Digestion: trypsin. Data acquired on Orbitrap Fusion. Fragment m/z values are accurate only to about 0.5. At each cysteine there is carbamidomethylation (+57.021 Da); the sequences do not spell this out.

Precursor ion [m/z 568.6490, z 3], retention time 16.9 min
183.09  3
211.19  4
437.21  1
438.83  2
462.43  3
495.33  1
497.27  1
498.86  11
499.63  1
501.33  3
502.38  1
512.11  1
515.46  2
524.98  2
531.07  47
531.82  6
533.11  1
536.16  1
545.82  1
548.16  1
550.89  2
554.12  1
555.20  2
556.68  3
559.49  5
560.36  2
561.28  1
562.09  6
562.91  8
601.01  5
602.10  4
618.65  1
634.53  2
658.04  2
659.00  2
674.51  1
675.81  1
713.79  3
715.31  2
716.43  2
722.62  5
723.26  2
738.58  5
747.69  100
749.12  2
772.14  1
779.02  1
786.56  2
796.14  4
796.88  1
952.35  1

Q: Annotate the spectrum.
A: [(501.33, "y4"), (462.43, "y8^2"), (634.53, "y11^2 +TKD"), (747.69, "y13^2 +PE"), (498.86, "y13^3"), (796.14, "y14^2 +P"), (531.07, "y14^3"), (211.19, "b2 +LP"), (738.58, "y13-H2O^2"), (183.09, "a2"), (562.91, "precursor-H2O^3"), (502.38, "y4 13C")]

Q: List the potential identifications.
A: LPPETKDHAVDLIQK
Match probability: 99%
Runners-up: nothing close

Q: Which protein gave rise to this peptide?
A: C4a anaphylatoxin (LOC100059239, A0A9L0R7H5), residues 1037 to 1051.

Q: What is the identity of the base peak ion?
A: m/z 747.69: y13^2, the last 13 residues (PETKDHAVDLIQK), charge 2+.